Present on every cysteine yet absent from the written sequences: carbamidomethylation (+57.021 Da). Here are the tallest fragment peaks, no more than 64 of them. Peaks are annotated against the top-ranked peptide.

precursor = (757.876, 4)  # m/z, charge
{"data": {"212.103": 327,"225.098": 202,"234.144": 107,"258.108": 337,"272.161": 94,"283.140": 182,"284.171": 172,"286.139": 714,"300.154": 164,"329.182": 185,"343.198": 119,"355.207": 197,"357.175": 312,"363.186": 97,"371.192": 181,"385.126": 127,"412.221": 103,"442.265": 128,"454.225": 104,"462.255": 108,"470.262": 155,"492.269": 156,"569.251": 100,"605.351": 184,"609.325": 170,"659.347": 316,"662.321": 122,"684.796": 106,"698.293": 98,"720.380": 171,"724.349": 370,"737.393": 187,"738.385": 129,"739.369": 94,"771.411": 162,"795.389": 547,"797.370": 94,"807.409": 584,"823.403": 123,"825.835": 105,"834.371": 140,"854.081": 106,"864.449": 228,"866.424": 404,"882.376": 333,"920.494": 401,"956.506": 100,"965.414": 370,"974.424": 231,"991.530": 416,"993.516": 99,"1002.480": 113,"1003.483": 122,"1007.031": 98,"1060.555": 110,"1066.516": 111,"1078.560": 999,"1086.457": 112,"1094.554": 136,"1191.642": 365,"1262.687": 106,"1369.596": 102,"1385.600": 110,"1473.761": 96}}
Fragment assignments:
- y10+, 1078.560
- b3+, 286.139
- y7+, 807.409
- y9+, 991.530
- y8+, 920.494
- y11+, 1191.642
- internal ADA, 258.108
- internal PN, 212.103
- b4+, 357.175
- y3+, 355.207
- y14++, 737.393
- a4+, 329.182
- y5+, 605.351
- internal PNA, 283.140
- internal ADAL, 371.192
- y2+, 284.171
- y6+, 720.380
- internal DAL, 300.154
- y4+, 492.269
- b5+, 470.262
- b8-H2O+, 738.385
- a5+, 442.265
- internal ALSA, 343.198
- y10-H2O+, 1060.555
- y12+, 1262.687
- y14+, 1473.761
- internal ALS, 272.161
- b8-NH3+, 739.369
Peptide candidates:
- VADALTNAVAHVDDM[Dioxidation]PNALSALSDLHAHK, more likely than not, 80%

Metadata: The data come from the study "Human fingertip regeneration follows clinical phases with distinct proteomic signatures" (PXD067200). The origin of the sample is Homo sapiens. The proteins underwent trypsin digestion. Mass spectrometer: Q Exactive HF.